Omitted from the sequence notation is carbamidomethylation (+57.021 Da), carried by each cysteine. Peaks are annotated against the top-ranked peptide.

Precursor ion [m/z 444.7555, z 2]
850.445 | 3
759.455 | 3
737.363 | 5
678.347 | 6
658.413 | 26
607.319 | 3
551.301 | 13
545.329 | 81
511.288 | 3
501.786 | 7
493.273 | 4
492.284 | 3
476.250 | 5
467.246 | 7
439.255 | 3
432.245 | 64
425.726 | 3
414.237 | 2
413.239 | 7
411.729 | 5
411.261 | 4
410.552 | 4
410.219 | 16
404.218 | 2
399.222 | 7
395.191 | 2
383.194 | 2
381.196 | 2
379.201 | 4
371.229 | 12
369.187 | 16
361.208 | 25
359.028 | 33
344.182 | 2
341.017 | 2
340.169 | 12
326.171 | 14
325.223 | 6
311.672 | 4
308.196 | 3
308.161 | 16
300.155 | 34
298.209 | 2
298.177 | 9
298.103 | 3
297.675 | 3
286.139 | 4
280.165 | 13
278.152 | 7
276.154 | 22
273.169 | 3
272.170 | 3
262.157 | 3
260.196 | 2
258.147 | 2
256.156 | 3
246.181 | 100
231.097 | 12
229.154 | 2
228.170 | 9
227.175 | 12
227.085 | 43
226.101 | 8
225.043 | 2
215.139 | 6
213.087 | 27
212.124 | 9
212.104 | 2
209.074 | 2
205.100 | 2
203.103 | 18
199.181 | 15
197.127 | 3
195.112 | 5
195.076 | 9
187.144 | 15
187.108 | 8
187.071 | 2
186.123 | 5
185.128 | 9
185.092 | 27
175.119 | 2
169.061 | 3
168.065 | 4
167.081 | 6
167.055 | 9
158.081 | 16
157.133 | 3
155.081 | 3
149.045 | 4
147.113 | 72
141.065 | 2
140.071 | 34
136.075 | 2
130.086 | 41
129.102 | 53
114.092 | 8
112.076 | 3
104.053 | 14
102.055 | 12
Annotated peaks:
102.055 a1
129.102 y1-18
130.086 y1-17
147.113 y1
157.133 internal LA-28
185.128 internal LA
187.071 internal AD
187.144 internal TI-28
197.127 internal TI-18
199.181 internal IL-28
203.103 a2
213.087 b2-18
215.139 internal TI
227.175 internal IL
228.170 y2-18
229.154 y2-17
231.097 b2
246.181 y2
273.169 y5^2+
286.139 internal ADV
300.155 internal LAD
326.171 b3-18
344.182 b3
361.208 y3
371.229 y7-18^2+
399.222 internal LADV
413.239 internal ILAD
414.237 y4-18
432.245 y4
439.255 b4-18
545.329 y5
658.413 y6
759.455 y7
ID: ETILADVK
Chance of being right: 99%
Elemental formula: C39H69N9O14
Theoretical neutral mass: 887.4964 Da
Backbone bonds with an ion: 7 of 7
Observed mass: 887.496 Da
Residues whose order the peaks leave open: none

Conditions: The enzyme used for digestion was trypsin. Acquisition details: instrument Q Exactive HF, fragmentation HCD.